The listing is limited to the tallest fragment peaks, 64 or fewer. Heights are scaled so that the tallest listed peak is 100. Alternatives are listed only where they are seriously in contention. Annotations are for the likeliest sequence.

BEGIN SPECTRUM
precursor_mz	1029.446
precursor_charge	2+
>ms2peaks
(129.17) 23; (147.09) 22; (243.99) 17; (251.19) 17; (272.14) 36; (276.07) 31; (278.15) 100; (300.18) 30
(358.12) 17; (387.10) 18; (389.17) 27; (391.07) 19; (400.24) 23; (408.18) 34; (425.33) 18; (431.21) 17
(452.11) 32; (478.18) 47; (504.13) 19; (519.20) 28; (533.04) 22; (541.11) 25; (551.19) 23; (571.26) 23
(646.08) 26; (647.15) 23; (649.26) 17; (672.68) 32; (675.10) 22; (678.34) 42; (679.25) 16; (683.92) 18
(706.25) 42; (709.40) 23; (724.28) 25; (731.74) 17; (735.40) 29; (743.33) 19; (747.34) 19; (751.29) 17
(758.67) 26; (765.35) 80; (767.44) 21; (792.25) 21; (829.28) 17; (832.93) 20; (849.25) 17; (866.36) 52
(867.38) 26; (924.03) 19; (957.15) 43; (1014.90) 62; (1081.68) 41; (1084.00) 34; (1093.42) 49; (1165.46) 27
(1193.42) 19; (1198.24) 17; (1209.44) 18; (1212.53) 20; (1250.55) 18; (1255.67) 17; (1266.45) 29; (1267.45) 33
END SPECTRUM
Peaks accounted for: y1-H2O (129.17), y1 (147.09), b2-NH3 (272.14), y2 (278.15), b3-NH3 (387.10), y3-H2O (389.17), y4 (478.18), b4 (519.20), y6 (678.34), b5 (679.25), y7-H2O (747.34), y7 (765.35), b6 (792.25), b7 (849.25), y8 (866.36), y8 iso1 (867.38), b9 (1093.42), y11 (1209.44), y12 (1266.45)
Top hit: KC(+57.02)DDC(+57.02)IGDEVTSTVAEMK (99%)
Modifications: carbamidomethylation on C2 and carbamidomethylation on C5
Elemental formula: C81H136N22O34S3
Theoretical neutral mass: 2056.8751 Da
Share of listed intensity explained: 38%
Cleavages seen: 11 of 17
Source protein: Phosphoglycerate kinase (pgk, Q10Z46)
Protein positions: 93-110
Species: Trichodesmium erythraeum

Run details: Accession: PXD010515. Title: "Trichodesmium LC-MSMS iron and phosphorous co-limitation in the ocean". Source organism: Trichodesmium erythraeum IMS101. Conditions of this sample: strain: IMS101. The proteins had been digested by trypsin. Instrument | Orbitrap Fusion. Fragments were measured at unit resolution, so match them within 0.5 m/z.